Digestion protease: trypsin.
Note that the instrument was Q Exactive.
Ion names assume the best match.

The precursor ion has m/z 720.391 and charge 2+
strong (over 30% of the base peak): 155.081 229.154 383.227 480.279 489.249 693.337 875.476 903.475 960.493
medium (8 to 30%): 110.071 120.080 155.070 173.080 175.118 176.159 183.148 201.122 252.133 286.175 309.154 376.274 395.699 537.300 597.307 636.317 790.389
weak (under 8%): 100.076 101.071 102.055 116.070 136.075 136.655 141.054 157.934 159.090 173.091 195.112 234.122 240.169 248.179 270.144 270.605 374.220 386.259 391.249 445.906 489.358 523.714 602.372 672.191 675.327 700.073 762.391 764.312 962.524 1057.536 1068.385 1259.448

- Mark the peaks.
  Imm-F 120.080, internal GP 155.081, internal PP 195.112, y2 229.154, internal GPP 252.133, y3 286.175, internal GPPG 309.154, b2 374.220, y4 383.227, y5 480.279, b3 489.249, y6 537.300, b4 636.317, b5-H2O 675.327, b5 693.337, a6 762.391, b6 790.389, a7 875.476, b7 903.475, b8 960.493, b9 1057.536

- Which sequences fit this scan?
  [TMT6plex]-SGDFGPIGPPGPL
Match confidence: confident, 99%

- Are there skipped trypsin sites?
  Zero.

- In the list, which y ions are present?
  y2, y3, y4, y5 and y6.